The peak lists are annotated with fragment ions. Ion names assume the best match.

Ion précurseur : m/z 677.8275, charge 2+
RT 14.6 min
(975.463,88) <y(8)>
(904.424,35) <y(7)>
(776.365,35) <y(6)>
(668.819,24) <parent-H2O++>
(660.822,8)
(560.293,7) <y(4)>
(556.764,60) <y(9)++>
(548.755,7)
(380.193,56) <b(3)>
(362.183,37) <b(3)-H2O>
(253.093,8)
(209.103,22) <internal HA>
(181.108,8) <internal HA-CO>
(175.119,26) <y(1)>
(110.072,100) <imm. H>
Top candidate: ELHAQSETFHR [0.99]
Elemental formula: C58H87N19O19; Monoisotopic mass: 1353.6426 Da; Intensity explained: 96%; Bonds covered: 6 of 10; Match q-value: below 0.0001; Source protein: D-lactate dehydrogenase (cytochrome) (Pden_2187, A1B435); Residues the ladder does not order: E1-L2, S6-E7, T8-H10

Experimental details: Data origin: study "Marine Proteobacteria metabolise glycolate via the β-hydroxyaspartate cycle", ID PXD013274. Organism of origin: Paracoccus denitrificans PD1222. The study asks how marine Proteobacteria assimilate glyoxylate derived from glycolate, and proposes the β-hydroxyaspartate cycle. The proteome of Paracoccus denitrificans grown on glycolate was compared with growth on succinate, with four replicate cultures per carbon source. The sample: strain: PD1222; material: cells; time: mid-exponential phase; extract: SDS lysate, tryptic peptides (SP3). Protein cleavage by trypsin. Mass spectrometer: Q Exactive.